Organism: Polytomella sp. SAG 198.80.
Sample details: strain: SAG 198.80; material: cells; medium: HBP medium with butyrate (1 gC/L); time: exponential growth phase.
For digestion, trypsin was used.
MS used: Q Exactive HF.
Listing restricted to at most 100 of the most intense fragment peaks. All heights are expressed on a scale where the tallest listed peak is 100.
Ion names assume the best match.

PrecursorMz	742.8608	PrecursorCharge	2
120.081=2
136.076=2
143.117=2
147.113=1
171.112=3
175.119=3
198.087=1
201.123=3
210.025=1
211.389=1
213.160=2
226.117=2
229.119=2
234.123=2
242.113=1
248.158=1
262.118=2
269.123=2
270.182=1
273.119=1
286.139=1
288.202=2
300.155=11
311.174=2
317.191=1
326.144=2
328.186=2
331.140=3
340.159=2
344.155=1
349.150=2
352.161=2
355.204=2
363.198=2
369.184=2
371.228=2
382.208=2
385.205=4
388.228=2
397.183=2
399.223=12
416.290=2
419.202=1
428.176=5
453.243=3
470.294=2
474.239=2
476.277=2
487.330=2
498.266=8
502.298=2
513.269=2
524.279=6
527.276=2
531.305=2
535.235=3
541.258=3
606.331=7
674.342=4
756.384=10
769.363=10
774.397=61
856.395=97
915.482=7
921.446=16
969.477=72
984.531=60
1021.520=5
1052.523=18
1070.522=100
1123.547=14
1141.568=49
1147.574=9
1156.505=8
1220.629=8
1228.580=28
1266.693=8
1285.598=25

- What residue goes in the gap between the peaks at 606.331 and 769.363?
  Difference 163.032, in line with methionine (M) with dioxidation (residue mass 163.030).

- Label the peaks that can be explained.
  1070.522 [y10+], 856.395 [y8+], 969.477 [y9+], 1141.568 [y11+], 1228.580 [y12+], 1285.598 [y13+], 1052.523 [y10-H2O+], 1123.547 [y11-H2O+], 769.363 [y7+], 606.331 [y6+], 175.119 [y1+], 201.123 [internal LS], 388.228 [y4+], 397.183 [b6-H2O+], 120.081 [immonium F], 326.144 [b5-H2O+], 317.191 [y3+], 273.119 [internal GAGS], 344.155 [b5+]

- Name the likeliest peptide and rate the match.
  #1 AGAGSATLSM[+31.9898]AFAAAR (prob. 90%)

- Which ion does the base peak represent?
  What appears at m/z 1070.522 is y10+, namely the last 10 residues (TLSMAFAAAR), charge 1+.

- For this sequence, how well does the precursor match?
  We calculate m/z 742.8617, so the error is -1.3 ppm.